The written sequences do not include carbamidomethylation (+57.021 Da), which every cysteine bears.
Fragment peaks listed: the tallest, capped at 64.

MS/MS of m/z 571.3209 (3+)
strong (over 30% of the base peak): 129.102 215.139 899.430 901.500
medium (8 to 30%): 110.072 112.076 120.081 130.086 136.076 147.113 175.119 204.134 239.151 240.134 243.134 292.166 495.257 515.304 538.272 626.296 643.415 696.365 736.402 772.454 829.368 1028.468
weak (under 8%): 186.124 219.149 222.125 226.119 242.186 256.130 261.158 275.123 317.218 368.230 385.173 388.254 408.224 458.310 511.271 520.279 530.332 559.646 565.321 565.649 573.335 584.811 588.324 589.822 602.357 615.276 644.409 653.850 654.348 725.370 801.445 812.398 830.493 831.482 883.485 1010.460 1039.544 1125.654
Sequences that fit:
1. QKGVLFHTDAVQAIGK: high, 90%
Modified residues: none
Formula: C77H126N22O22
Cleavages seen: 6 of 15
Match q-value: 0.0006
From protein: cysteine desulfurase (nifS, A0AAI8QG93)
Taxon: Helicobacter cinaedi
Observed mass: 1710.941 Da
Order taken from the database: Q1-F6, H7-T8, D9-Q12
Peak labels:
| m/z | ion |
|---|---|
| 129.102 | y1-H2O |
| 204.134 | y2 |
| 110.072 | imm. H |
| 147.113 | y1 |
| 240.134 | b2-NH3 |
| 239.151 | b2-H2O |
| 130.086 | y1-NH3 |
| 511.271 | y10-H2O²⁺ |
| 520.279 | y10²⁺ |
| 801.445 | y8 |
| 186.124 | y2-H2O |
| 654.348 | b12-H2O²⁺ isotope |
| 388.254 | y4 |
| 565.649 | p-NH3³⁺ |
| 317.218 | y3 |
| 1039.544 | y10 |
| 584.811 | y11-H2O²⁺ |
| 653.850 | b12-H2O²⁺ |
| 565.321 | p-H2O³⁺ |
| 589.822 | b11-H2O²⁺ |

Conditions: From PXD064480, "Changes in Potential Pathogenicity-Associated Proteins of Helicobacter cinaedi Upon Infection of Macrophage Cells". Sample source (organism): Helicobacter cinaedi CCUG 18818 = ATCC BAA-847. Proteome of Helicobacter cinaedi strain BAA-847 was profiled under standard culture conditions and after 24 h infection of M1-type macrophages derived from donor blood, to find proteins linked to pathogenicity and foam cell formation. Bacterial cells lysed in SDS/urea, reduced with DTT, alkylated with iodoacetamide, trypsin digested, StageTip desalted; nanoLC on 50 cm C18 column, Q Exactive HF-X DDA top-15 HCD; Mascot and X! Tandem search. Sample details: strain: ATCC BAA-847. Digested with trypsin.